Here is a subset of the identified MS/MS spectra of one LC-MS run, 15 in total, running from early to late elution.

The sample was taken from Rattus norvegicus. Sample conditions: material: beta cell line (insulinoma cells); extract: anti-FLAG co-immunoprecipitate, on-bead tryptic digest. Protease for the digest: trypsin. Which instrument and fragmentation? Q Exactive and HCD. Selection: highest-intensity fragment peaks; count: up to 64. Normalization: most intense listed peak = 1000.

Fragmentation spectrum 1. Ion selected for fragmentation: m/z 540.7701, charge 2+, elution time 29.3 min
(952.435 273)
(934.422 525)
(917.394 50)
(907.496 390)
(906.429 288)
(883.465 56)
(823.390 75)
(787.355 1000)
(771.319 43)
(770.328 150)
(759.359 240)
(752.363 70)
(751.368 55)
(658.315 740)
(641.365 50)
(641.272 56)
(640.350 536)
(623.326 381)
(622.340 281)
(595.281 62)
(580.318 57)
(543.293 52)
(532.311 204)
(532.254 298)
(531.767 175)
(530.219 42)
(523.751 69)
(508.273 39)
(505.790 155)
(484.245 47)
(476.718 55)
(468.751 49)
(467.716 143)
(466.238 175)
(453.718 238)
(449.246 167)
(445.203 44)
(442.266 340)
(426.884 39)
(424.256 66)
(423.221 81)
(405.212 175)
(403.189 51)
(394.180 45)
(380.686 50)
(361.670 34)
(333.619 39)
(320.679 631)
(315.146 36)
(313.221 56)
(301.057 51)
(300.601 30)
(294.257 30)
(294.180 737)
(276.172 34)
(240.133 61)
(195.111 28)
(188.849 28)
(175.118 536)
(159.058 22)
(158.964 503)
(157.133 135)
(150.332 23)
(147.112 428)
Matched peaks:
ion	m/z
y1	147.112
y2	294.180
y3	423.221
y6	823.390
y7	952.435
y7(2+)	476.718
b4	543.293
b5	658.315
b6	787.355
b6(2+)	394.180
b7	934.422
b7(2+)	467.716
y2-H2O	276.172
y3-H2O	405.212
y6-H2O(2+)	403.189
b2-H2O	240.133
b6-NH3	770.328
b7-NH3	917.394
a6	759.359
a7	906.429
precursor-H2O(2+)	531.767
precursor-NH3(2+)	532.254
internal-ERED	530.219
Proposed peptide: KEREDEFK
Match confidence: near certain, 99%
Monoisotopic mass: 1079.5247 Da; Intensity explained: 49%; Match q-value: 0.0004

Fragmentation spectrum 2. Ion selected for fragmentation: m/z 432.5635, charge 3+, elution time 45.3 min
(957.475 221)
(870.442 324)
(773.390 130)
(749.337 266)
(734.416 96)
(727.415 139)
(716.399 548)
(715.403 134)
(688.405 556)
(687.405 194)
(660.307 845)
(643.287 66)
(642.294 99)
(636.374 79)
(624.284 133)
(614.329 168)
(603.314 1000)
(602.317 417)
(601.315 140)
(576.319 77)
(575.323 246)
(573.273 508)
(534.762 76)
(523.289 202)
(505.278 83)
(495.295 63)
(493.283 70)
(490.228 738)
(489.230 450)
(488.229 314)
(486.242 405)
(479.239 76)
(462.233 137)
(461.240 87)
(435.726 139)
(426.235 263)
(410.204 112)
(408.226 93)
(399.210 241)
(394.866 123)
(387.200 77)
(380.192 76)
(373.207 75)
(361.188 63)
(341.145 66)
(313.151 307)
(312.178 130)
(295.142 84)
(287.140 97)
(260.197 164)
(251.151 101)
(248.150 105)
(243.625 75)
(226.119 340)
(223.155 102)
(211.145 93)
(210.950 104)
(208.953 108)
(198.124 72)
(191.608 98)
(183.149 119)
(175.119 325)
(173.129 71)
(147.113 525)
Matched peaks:
ion	m/z
y1	175.119
y2	312.178
y3	399.210
y4	486.242
y4(2+)	243.625
y5	573.273
y5(2+)	287.140
y6	660.307
y7	773.390
y7(2+)	387.200
y8	870.442
y8(2+)	435.726
y9	957.475
y9(2+)	479.239
y11(3+)	394.866
b2	211.145
b4	426.235
b5	523.289
b6	636.374
y6-H2O	642.294
y10-NH3(2+)	534.762
b4-H2O	408.226
b5-H2O	505.278
a2	183.149
a5	495.295
internal-PQS-H2O	295.142
internal-PQS	313.151
internal-PQSP	410.204
Proposed peptide: LPQSPLSSSSHR
Match confidence: near certain, 99%
Monoisotopic mass: 1294.6630 Da; Intensity explained: 40%; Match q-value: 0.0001; Source protein: Zinc finger CCCH-type antiviral protein 1 (Zc3hav1, Q8K3Y6); Location: 527-538; Species: Rattus norvegicus

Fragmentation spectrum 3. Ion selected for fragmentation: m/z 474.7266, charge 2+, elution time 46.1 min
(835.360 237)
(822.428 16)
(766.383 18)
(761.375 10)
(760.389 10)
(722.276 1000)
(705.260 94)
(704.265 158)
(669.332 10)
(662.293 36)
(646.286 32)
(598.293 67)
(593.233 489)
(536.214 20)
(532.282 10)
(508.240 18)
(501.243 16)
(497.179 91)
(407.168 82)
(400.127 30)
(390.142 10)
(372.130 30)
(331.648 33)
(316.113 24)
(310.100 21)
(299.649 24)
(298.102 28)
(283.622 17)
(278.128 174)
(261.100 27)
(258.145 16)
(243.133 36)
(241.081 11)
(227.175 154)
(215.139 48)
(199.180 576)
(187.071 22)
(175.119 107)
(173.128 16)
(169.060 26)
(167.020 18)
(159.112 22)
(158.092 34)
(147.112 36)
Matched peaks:
ion	m/z
y1	175.119
y2	278.128
y3	407.168
y4	536.214
y5	593.233
y6	722.276
y7	835.360
b2	227.175
y1-NH3	158.092
y2-NH3	261.100
y3-NH3	390.142
y6-H2O	704.265
a2	199.180
internal-EG-H2O	169.060
internal-EG	187.071
internal-LE-CO	215.139
internal-LE	243.133
internal-EGE-H2O	298.102
internal-EGE	316.113
Proposed peptide: LLEGEECR
Match confidence: near certain, 99%
Monoisotopic mass: 947.4382 Da; Intensity explained: 82%; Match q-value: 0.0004

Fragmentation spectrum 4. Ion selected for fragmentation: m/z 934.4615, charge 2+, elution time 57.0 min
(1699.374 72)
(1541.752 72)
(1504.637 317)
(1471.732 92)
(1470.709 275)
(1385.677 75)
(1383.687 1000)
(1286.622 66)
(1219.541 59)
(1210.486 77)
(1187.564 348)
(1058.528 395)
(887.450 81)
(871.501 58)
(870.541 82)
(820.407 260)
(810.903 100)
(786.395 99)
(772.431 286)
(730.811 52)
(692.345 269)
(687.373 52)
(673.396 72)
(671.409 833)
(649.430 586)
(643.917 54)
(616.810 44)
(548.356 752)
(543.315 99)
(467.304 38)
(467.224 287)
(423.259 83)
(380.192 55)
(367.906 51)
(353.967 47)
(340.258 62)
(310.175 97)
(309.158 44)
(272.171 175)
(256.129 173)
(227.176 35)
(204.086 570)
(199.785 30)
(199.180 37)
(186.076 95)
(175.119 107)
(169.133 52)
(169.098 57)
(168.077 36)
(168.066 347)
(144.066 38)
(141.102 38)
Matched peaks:
ion	m/z
y1	175.119
y2	272.171
y7	772.431
y8	887.450
y10	1058.528
y11	1187.564
y12	1286.622
y13	1383.687
y13(2+)	692.345
y14	1470.709
y15	1541.752
y16-H2O(2+)	810.903
b4-H2O	309.158
b5-H2O	380.192
b6-H2O	467.224
internal-GTP	256.129
Proposed peptide: AGTPASPVEGNDGQTTLPR
Match confidence: near certain, 99%
Monoisotopic mass: 1866.9072 Da; Intensity explained: 41%; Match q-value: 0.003; Source protein: Ribosomal RNA processing 1B (Rrp1b, A0ABK0LB97); Location: 586-604; Species: Rattus norvegicus

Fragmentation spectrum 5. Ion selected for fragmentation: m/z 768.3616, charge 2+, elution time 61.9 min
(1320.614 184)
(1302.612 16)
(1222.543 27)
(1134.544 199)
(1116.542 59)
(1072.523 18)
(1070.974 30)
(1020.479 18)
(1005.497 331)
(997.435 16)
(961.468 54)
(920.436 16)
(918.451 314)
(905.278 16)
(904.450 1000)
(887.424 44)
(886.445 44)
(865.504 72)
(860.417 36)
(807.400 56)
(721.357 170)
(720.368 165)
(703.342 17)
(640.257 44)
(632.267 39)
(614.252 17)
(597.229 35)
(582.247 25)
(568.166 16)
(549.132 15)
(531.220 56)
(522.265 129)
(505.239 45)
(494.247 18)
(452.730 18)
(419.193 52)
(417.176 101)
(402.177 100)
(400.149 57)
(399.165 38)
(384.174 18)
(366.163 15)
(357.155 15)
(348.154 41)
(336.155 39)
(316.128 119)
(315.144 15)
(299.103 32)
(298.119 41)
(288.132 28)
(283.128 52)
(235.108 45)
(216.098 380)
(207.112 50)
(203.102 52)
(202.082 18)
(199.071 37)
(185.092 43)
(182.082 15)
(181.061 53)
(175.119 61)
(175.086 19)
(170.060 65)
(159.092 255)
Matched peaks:
ion	m/z
y1	175.119
y4	522.265
y6	720.368
y7	807.400
y8	904.450
y8(2+)	452.730
y9	1005.497
y10	1134.544
y11	1320.614
b2	216.098
b3	402.177
b4	531.220
b5	632.267
y4-NH3	505.239
y6-NH3	703.342
y8-H2O	886.445
y8-NH3	887.424
y9-H2O(2+)	494.247
y10-H2O	1116.542
y11-H2O	1302.612
b2-NH3	199.071
b5-H2O	614.252
b9-NH3	997.435
internal-PS	185.092
internal-WE-CO	288.132
internal-WE-H2O	298.119
internal-QW	315.144
internal-WE	316.128
internal-PSY	348.154
internal-WET-H2O	399.165
internal-WET	417.176
imm(W)	159.092
Proposed peptide: SQWETPSPTPSYR
Match confidence: near certain, 99%
Monoisotopic mass: 1534.7052 Da; Intensity explained: 71%; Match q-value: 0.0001; Source protein: RNA helicase (Dhx38, D4A321); Location: 229-241; Species: Rattus norvegicus

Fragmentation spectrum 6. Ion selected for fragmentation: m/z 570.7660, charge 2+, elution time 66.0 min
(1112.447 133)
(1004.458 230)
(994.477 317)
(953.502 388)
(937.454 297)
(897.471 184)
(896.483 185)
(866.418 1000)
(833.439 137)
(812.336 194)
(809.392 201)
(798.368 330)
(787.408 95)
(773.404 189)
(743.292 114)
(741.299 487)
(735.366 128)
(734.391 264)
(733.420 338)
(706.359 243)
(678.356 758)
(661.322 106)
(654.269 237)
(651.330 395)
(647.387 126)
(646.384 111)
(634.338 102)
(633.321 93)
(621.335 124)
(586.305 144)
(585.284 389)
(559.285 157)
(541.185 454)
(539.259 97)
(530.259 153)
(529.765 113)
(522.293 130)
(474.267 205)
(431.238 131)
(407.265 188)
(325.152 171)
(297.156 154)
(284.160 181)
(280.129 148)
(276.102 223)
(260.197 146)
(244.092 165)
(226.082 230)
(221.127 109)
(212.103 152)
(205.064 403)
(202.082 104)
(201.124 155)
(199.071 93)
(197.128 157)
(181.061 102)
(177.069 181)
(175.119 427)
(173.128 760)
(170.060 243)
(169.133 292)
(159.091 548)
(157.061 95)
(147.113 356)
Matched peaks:
ion	m/z
y1	147.113
y2	260.197
y3	407.265
y4	522.293
y5	651.330
y6	798.368
b2	244.092
y5-H2O	633.321
y7-CH4SO	833.439
b2-H2O	226.082
b3-H2O	325.152
Proposed peptide: ENVM(ox)EDFLK
Match confidence: very likely, 90%
Monoisotopic mass: 1139.5169 Da; Intensity explained: 15%; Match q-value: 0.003; Source protein: 6-phosphofructo-2-kinase/fructose-2,6-bisphosphatase 2 (Pfkfb2, Q9JJH5); Location: 187-195; Species: Rattus norvegicus
Probably co-isolated: WGYSSTAIVR, 2+, precursor 570.30. Ions: y1 175.119, y6 646.384, y7 733.420, y8 896.483, y9 953.502

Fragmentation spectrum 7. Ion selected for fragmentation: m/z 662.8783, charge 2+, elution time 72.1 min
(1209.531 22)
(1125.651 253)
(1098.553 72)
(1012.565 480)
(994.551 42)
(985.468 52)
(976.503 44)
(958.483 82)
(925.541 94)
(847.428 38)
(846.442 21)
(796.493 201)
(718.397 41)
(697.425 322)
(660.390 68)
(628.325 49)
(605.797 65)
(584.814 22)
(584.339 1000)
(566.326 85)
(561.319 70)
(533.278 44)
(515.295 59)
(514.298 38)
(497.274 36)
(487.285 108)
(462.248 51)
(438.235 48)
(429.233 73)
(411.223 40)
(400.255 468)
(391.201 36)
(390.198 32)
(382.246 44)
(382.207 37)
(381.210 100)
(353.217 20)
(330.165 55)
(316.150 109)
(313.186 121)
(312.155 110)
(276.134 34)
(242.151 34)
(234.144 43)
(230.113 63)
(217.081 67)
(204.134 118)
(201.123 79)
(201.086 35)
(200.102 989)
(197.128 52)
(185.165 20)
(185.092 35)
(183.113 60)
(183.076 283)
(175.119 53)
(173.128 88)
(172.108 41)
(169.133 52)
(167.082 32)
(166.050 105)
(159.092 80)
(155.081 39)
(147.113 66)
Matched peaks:
ion	m/z
y1	147.113
y2	204.134
y4	400.255
y5	487.285
y6	584.339
y7	697.425
y8	796.493
y9	925.541
y10	1012.565
y11	1125.651
b2	200.102
b3	313.186
b6	628.325
y4-H2O	382.246
y6-H2O	566.326
y10-H2O	994.551
b2-NH3	183.076
b4-H2O	382.207
a2	172.108
internal-PS-H2O	167.082
internal-PV-CO	169.133
internal-IS-CO	173.128
internal-IS-H2O	183.113
internal-PS	185.092
internal-PV	197.128
internal-IS	201.123
internal-SE	217.081
internal-QI	242.151
internal-ISE-H2O	312.155
internal-SEV	316.150
internal-ISE	330.165
internal-PSPV	381.210
internal-ISEV	429.233
internal-PSPVG	438.235
Proposed peptide: AQISEVLPSPVGK
Match confidence: near certain, 99%
Monoisotopic mass: 1323.7398 Da; Intensity explained: 80%; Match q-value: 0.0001; Source protein: DNA topoisomerase 2-alpha (Top2a, P41516); Location: 1202-1214; Species: Rattus norvegicus

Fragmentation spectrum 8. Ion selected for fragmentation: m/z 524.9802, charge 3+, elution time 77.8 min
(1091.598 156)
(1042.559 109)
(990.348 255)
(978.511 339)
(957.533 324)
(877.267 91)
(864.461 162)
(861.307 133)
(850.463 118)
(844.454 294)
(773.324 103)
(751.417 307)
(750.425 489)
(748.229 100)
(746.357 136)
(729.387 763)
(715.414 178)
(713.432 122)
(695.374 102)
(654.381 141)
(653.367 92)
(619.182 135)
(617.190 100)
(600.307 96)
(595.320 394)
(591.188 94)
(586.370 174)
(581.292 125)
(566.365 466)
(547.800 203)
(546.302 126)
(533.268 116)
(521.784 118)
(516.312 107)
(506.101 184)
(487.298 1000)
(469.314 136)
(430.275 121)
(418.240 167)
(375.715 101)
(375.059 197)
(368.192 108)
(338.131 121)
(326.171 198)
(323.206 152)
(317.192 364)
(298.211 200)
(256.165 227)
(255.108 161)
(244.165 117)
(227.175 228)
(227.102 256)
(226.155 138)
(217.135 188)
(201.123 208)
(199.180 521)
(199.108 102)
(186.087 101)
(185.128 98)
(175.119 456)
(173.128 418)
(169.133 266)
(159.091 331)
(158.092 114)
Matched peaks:
ion	m/z
y1	175.119
y4	516.312
y5	653.367
y6	750.425
y6(2+)	375.715
y7	864.461
y8	978.511
y9	1091.598
y9(2+)	546.302
b2	227.175
b3	298.211
y1-NH3	158.092
a2	199.180
internal-LAA	256.165
Proposed peptide: LLAALLNNPHLVER
Match confidence: near certain, 99%
Monoisotopic mass: 1571.9148 Da; Intensity explained: 24%; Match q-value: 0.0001; Source protein: RCG63619 (Ncbp2as2, A6IRV0); Location: 6-19; Species: Rattus norvegicus

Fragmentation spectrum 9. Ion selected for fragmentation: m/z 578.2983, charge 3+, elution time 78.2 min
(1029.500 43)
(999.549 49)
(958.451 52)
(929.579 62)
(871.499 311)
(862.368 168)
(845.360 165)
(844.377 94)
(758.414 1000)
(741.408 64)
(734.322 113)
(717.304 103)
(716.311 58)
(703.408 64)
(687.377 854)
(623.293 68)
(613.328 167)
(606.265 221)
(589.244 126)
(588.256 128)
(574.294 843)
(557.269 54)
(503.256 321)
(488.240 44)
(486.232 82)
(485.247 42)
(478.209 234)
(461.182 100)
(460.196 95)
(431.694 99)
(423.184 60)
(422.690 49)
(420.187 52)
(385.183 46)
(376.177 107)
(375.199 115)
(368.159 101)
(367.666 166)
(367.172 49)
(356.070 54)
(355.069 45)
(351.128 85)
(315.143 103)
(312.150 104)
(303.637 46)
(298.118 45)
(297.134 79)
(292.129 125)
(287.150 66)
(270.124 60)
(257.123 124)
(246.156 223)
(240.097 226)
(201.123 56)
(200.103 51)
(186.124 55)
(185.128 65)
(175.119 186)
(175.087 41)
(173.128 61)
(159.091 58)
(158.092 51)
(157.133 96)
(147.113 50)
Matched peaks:
ion	m/z
y1	175.119
y2	246.156
y3	375.199
y4	503.256
y5	574.294
y6	687.377
y7	758.414
y8	871.499
y9	999.549
b2	315.143
b3	478.209
b4	606.265
b5	734.322
y1-NH3	158.092
y4-H2O	485.247
y4-NH3	486.232
y5-NH3	557.269
b2-H2O	297.134
b2-NH3	298.118
b3-H2O	460.196
b3-NH3	461.182
b4-H2O	588.256
b4-NH3	589.244
b5-H2O	716.311
b5-NH3	717.304
b6-H2O	844.377
b6-NH3	845.360
a2	287.150
internal-LA-CO	157.133
internal-LA	185.128
internal-AQ	200.103
internal-QQ	257.123
internal-YQ	292.129
internal-QQQ	385.183
internal-YQQ	420.187
imm(W)	159.091
Proposed peptide: QWYQQQLALAQEAR
Match confidence: near certain, 99%
Monoisotopic mass: 1731.8693 Da; Intensity explained: 74%; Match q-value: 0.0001; Source protein: Golgin A3 (Golga3, D3ZLD5); Location: 572-585; Species: Rattus norvegicus

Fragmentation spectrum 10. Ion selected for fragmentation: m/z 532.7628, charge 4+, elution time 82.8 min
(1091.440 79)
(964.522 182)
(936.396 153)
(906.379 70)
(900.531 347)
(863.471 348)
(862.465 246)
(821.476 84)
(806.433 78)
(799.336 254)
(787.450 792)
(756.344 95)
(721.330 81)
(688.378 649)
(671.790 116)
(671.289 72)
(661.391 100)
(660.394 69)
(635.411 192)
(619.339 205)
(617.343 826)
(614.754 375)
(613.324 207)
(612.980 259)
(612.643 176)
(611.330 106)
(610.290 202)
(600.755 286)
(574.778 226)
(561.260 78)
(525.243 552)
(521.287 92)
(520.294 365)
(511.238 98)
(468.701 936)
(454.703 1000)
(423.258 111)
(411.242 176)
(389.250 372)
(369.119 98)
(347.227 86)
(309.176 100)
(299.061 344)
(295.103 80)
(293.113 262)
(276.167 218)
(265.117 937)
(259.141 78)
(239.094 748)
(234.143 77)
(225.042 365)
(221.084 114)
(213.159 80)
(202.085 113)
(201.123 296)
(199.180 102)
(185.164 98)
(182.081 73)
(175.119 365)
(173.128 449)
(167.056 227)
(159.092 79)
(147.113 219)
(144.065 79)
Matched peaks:
ion	m/z
y1	175.119
y2	276.167
y3	389.250
y4	520.294
y5	617.343
y5(2+)	309.176
y6	688.378
y7	787.450
y8	900.531
y15(3+)	612.643
b2	293.113
b8	1091.440
b9(2+)	614.754
b10(2+)	671.289
b12(2+)	756.344
y2-NH3	259.141
a2	265.117
internal-PDRDEW	799.336
imm(W)	159.092
y15(3+) M+1	612.980
b10(2+) M+1	671.790
Proposed peptide: YEPDRDEWHLVAPMLTR
Match confidence: near certain, 99%
Monoisotopic mass: 2127.0208 Da; Intensity explained: 42%; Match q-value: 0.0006; Source protein: Kelch-like ECH-associated protein 1 (Keap1, P57790); Location: 443-459; Species: Rattus norvegicus

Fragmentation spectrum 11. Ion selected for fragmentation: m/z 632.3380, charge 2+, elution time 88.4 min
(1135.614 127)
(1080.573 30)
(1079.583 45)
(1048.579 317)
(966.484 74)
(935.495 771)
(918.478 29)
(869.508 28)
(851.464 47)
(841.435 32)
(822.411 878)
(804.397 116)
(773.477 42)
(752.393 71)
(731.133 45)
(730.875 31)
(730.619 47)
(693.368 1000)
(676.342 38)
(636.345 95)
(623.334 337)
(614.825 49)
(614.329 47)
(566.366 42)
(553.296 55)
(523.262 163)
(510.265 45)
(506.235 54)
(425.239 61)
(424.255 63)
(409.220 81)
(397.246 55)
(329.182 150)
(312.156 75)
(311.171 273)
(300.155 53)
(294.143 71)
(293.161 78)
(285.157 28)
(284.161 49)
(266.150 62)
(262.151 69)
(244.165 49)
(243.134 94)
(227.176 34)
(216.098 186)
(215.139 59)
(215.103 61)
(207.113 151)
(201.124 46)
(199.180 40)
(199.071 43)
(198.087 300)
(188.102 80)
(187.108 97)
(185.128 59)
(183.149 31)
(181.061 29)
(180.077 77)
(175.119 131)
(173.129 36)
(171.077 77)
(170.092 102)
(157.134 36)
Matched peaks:
ion	m/z
y1	175.119
y2	262.151
y3	409.220
y4	523.262
y5	636.345
y6	693.368
y7	822.411
y8	935.495
y9	1048.579
y10	1135.614
b2	216.098
b3	329.182
y4-NH3	506.235
y6-NH3	676.342
y7-H2O	804.397
b2-H2O	198.087
b2-NH3	199.071
b3-H2O	311.171
b3-NH3	312.156
b4-H2O	424.255
b4-NH3	425.239
b5-H2O	553.296
a2	188.102
precursor-H2O(2+)	623.334
internal-SI-CO	173.129
internal-IL-CO	199.180
internal-SI	201.124
internal-LE-CO	215.139
internal-IL	227.176
internal-LE	243.134
internal-GLN	285.157
internal-LEG	300.155
Proposed peptide: QSILEGLNFSR
Match confidence: near certain, 99%
Monoisotopic mass: 1262.6619 Da; Intensity explained: 77%; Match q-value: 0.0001

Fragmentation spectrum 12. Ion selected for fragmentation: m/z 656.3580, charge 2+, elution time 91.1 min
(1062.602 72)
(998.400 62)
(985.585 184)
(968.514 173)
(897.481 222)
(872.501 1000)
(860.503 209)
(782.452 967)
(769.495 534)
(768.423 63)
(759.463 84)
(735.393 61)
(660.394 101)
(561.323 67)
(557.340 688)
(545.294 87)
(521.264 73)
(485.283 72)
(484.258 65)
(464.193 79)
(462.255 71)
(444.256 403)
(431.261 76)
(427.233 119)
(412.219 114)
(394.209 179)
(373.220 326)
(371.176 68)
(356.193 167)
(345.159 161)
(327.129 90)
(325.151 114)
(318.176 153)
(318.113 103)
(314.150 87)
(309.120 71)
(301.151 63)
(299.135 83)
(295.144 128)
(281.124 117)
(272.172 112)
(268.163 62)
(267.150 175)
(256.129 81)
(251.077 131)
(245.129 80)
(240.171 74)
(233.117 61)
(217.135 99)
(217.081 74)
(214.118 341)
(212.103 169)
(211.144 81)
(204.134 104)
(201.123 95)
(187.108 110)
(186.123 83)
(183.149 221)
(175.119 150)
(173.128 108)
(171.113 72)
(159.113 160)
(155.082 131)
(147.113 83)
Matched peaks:
ion	m/z
y1	175.119
y3	373.220
y4	444.256
y5	557.340
y7	769.495
y8	872.501
y9	985.585
b4	327.129
y3-NH3	356.193
y4-NH3	427.233
y11-H2O(2+)	561.323
b4-H2O	309.120
a4	299.135
internal-GPI	268.163
internal-PIC	314.150
internal-GPIC	371.176
Proposed peptide: GDGPICLVLAPTR
Match confidence: near certain, 99%
Monoisotopic mass: 1310.7017 Da; Intensity explained: 39%; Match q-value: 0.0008

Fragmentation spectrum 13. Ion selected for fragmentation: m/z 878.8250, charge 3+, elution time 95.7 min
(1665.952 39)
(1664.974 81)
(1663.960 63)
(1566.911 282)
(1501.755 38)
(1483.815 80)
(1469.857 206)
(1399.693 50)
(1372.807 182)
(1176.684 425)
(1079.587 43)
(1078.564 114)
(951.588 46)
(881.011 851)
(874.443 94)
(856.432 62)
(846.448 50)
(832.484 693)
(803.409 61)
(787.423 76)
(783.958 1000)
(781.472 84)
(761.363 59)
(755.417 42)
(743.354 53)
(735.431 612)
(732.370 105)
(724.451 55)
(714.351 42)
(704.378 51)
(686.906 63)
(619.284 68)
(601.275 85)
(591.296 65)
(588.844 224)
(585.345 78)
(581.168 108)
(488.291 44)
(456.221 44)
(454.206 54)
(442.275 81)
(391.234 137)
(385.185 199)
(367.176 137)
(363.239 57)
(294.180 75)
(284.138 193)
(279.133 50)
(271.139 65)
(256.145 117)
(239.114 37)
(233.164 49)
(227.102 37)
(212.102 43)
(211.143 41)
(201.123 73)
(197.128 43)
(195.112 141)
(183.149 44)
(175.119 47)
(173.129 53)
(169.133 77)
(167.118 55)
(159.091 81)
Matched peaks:
ion	m/z
y1	175.119
y4	442.275
y7	724.451
y8	781.472
y8(2+)	391.234
y13	1176.684
y13(2+)	588.844
y15	1372.807
y15(2+)	686.906
y16	1469.857
y16(2+)	735.431
y17	1566.911
y17(2+)	783.958
y18	1663.960
y18(2+)	832.484
y19(2+)	881.011
b7	761.363
b8	874.443
b7-H2O	743.354
b8-H2O	856.432
a8	846.448
internal-PP-CO	167.118
internal-PV-CO	169.133
internal-LP-CO	183.149
internal-PP	195.112
internal-PV	197.128
internal-LP	211.143
internal-GPG	212.102
internal-PW-CO	256.145
internal-PW	284.138
internal-PPV	294.180
internal-PWT-H2O	367.176
internal-PWT	385.185
internal-APWT	456.221
internal-PWTSF	619.284
internal-PWTSFL	732.370
imm(W)	159.091
y18 M+1	1664.974
Proposed peptide: AAPWTSFLPPPPPVPGAGLGPGKPGLR
Match confidence: very likely, 90%
Monoisotopic mass: 2633.4482 Da; Intensity explained: 82%; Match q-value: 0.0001; Source protein: Survival motor neuron protein (Smn1, O35876); Location: 183-209; Species: Rattus norvegicus

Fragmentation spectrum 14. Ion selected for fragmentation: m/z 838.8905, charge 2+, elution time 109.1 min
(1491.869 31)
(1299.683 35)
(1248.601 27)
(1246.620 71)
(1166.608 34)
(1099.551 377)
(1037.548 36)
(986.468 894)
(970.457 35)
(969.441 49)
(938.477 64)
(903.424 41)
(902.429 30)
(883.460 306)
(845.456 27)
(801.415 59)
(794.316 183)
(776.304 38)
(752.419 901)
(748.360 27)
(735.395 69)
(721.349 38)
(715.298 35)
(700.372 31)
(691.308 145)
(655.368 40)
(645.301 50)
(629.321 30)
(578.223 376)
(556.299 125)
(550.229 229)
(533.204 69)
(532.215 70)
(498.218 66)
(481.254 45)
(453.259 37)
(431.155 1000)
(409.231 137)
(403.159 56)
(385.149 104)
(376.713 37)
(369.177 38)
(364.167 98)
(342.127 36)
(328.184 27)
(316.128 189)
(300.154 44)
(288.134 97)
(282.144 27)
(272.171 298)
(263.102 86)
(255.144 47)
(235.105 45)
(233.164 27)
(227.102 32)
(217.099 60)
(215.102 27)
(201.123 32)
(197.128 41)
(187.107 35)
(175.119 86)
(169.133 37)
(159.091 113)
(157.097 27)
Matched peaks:
ion	m/z
y1	175.119
y2	272.171
y3	409.231
y4	556.299
y5	655.368
y6	752.419
y7	883.460
y8	986.468
y9	1099.551
y10	1246.620
b3	316.128
b4	431.155
b5	578.223
b6	691.308
b7	794.316
y2-NH3	255.144
y6-NH3	735.395
y8-NH3	969.441
b7-H2O	776.304
a3	288.134
a4	403.159
a5	550.229
internal-PV-CO	169.133
internal-PV	197.128
internal-LC	217.099
internal-FD-CO	235.105
internal-FD	263.102
internal-FLC	364.167
internal-PVFH	481.254
Proposed peptide: (pyro)-QGFDFLCMPVFHPR
Match confidence: near certain, 99%
Monoisotopic mass: 1675.7639 Da; Intensity explained: 81%; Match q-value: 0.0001

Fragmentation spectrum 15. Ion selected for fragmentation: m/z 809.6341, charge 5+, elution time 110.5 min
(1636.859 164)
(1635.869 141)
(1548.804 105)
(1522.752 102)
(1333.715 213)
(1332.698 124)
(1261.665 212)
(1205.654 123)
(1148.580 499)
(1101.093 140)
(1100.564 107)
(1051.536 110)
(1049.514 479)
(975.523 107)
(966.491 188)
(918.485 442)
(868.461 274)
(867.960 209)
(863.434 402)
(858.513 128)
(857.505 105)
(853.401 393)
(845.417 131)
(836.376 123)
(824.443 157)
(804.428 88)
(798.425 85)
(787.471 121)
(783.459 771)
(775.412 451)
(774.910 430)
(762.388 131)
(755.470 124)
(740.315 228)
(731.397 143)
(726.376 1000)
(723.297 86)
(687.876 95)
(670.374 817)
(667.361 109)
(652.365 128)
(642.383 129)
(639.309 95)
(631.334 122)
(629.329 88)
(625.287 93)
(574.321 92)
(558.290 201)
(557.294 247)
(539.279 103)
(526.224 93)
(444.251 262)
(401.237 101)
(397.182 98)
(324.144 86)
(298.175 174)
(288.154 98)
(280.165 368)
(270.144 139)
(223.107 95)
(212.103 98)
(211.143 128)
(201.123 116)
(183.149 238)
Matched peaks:
ion	m/z
y5	558.290
y6	629.329
y7	726.376
y8	863.434
y9	1049.514
y10	1148.580
y11	1261.665
y11(2+)	631.334
y12(2+)	687.876
y13(2+)	731.397
y14	1548.804
y14(2+)	774.910
y15(2+)	824.443
y16(2+)	867.960
y17(2+)	918.485
b5	557.294
b6	670.374
b7	783.459
b15	1635.869
y8-H2O	845.417
b5-H2O	539.279
b5-H2O(2+)	270.144
b6-H2O	652.365
a6	642.383
internal-LP-CO	183.149
internal-IS	201.123
internal-LP	211.143
internal-PN	212.103
internal-PIS-H2O	280.165
internal-TSV	288.154
internal-PIS	298.175
internal-WH	324.144
internal-PNGQ	397.182
internal-LTSV	401.237
internal-PNGQE	526.224
internal-PISYL	574.321
y14(2+) M+1	775.412
y16(2+) M+1	868.461
b15 M+1	1636.859
Proposed peptide: DKAELILPNGQEVDIPISYLTSVSSLIVWHPANPAEK
Match confidence: near certain, 99%
Monoisotopic mass: 4043.1255 Da; Intensity explained: 74%; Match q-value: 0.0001; Source protein: Microtubule-associated protein 1B (Map1b, P15205); Location: 447-483; Species: Rattus norvegicus